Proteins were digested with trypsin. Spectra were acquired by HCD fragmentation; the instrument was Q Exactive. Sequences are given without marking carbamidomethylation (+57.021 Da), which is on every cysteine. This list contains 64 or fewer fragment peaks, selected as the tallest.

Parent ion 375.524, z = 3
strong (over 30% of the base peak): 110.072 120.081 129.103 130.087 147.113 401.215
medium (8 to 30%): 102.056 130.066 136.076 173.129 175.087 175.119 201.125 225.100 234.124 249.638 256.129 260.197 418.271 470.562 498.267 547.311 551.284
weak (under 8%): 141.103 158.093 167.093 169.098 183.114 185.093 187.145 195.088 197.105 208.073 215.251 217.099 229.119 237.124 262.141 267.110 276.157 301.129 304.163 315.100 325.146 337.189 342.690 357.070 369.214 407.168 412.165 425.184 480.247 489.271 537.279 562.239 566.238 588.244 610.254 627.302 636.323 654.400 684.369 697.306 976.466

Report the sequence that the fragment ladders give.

The precursor's neutral mass is 1123.550 Da, given m/z 375.524 and charge 3+.

We read the y series from the C-terminus, starting from water plus a proton (19.018):
y1 175.119: +156.101 = R
y2 304.163: +129.044 = E
y3 401.215: +97.052 = P
y4 498.267: +97.052 = P
From: last y ion; to: whole peptide (MH+); difference: 626.29 = a gap of unknown composition

b series (read from the N-terminus; start 1.007, a proton):
b2 185.093: +184.086 = a gap that fits P + S (order open)
b3 256.129: +71.036 = A
b4 369.214: +113.085 = L/I
b6 627.302: +258.088 = perhaps E + E

Partial sequence: <184.086>AL<258.088>PPER. L stands for leucine or isoleucine, which have the same mass.

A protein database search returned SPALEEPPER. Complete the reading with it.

SP accounts for the 184.086 gap (calc. 184.085).
EE accounts for the 258.088 gap (calc. 258.085).
Calculated mass 1123.551 Da; observed 1123.550 Da.

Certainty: 0.99
Peak assignments: 102.056 E immonium | 158.093 y(1)-NH3 | 175.119 y(1) | 185.093 b(2) | 249.638 y(4)(2+) | 256.129 b(3) | 304.163 y(2) | 369.214 b(4) | 401.215 y(3) | 480.247 b(5)-H2O | 498.267 y(4) | 627.302 b(6)